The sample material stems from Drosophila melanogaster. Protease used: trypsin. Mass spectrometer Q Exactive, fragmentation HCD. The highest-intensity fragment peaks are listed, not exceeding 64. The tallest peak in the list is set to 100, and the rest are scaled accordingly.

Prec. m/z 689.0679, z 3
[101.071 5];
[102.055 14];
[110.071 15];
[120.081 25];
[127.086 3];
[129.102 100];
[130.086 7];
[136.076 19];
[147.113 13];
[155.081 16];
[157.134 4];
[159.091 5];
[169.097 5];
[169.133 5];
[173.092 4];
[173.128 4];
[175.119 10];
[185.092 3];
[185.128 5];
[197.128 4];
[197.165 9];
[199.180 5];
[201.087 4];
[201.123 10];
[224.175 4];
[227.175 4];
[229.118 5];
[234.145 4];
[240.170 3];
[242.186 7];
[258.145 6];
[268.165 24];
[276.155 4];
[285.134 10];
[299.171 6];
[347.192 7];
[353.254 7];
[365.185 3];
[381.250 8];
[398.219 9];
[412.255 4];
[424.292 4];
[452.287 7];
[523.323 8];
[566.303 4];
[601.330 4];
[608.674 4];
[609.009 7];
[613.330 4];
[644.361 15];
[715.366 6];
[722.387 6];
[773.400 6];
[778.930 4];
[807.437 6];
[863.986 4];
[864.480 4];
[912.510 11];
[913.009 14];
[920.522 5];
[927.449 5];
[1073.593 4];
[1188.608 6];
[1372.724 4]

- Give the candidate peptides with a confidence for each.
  {"KIPGLLAALDATKEPSIAEK": 0.99}

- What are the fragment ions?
  * 102.055 = imm. E
* 129.102 = y1-H2O
* 130.086 = y1-NH3
* 147.113 = y1
* 224.175 = b2-H2O
* 242.186 = b2
* 258.145 = y2-H2O
* 268.165 = internal-IPG
* 276.155 = y2
* 347.192 = y3
* 381.250 = internal-IPGL
* 452.287 = internal-PGLLA
* 523.323 = b11-H2O++
* 608.674 = y18+++
* 609.009 = y18+++ M+1
* 644.361 = y6
* 722.387 = y14++
* 773.400 = y7
* 778.930 = y15++
* 863.986 = y17++
* 912.510 = y18++
* 913.009 = y18++ M+1
* 1188.608 = y11
* 1372.724 = y13